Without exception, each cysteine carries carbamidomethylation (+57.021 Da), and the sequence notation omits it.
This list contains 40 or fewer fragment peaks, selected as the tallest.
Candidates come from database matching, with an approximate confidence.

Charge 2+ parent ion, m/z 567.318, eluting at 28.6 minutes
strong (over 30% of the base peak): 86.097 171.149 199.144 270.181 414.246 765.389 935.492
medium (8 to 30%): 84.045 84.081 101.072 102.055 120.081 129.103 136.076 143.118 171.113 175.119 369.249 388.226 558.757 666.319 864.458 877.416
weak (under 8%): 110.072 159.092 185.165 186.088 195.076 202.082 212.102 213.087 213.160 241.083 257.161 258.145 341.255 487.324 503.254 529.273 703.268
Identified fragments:
y1 +R 175.119
y3 +NV 388.226
y4 +D 503.254
y5 +Y 666.319
y6 +V 765.389
y7 +V 864.458
y8 +A 935.492
b2 +VV 199.144
b3 +A 270.181
b4 +V 369.249
y2-NH3 257.161
a2 171.149
a4 341.255
internal VA-CO 143.118
internal VA 171.113
Imm-Y 136.076
Peptide: VVAVVYDNVR
Confidence in the match: secure, 99%
Monoisotopic mass: 1132.6241 Da | Explained intensity: 63% | Cleavages seen: 7 of 9 | Protein: Prolyl endopeptidase family (CCNA_03801, A0A0H3CCK4) | Position in protein: 406-415 | Species: Caulobacter vibrioides

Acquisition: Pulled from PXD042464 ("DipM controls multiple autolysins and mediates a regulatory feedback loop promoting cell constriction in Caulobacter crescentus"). The sample material stems from Caulobacter vibrioides. Sample conditions: strain: NA1000 derivative; material: cells; extract: anti-FLAG co-immunoprecipitation after formaldehyde crosslinking. The sample was digested using trypsin. Measured on Q Exactive Plus (HCD).